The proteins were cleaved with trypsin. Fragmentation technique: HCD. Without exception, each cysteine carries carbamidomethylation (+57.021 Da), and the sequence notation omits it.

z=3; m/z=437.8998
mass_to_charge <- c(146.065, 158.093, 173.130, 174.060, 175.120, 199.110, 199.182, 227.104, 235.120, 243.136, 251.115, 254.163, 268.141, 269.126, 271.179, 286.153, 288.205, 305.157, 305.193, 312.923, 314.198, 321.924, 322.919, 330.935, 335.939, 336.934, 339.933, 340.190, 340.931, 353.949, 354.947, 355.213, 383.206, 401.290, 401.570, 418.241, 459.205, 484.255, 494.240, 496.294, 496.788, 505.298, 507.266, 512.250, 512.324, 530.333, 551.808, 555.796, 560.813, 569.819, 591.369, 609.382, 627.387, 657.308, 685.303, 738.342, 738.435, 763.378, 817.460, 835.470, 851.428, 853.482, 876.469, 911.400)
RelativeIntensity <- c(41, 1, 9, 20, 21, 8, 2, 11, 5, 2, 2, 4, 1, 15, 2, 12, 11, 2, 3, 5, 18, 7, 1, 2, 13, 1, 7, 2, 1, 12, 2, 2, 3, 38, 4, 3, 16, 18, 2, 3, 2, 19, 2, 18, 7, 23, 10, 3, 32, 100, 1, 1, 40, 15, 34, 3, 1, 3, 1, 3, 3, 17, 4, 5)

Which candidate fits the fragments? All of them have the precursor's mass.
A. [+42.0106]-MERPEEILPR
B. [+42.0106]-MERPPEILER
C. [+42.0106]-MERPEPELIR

It is C, [+42.0106]-MERPEPELIR.

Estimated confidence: confident
Assignments: [(146.065, "a1"), (158.093, "y1-NH3"), (174.060, "b1"), (175.120, "y1"), (199.110, "internal PE-CO"), (227.104, "internal PE"), (243.136, "internal EL"), (254.163, "internal RP"), (268.141, "internal ER-H2O"), (271.179, "y2-NH3"), (286.153, "internal ER"), (288.205, "y2"), (305.193, "y5-H2O^2"), (314.198, "y5^2"), (340.190, "internal PEL"), (383.206, "internal ERP"), (401.290, "y3"), (418.241, "y7-H2O^2"), (459.205, "b3"), (496.294, "y8-H2O^2"), (496.788, "y8-NH3^2"), (505.298, "y8^2"), (512.250, "internal ERPE"), (512.324, "y4-H2O"), (530.333, "y4"), (560.813, "y9-H2O^2"), (569.819, "y9^2"), (609.382, "y5-H2O"), (627.387, "y5"), (657.308, "a5"), (685.303, "b5"), (835.470, "y7-H2O"), (853.482, "y7"), (911.400, "b7")]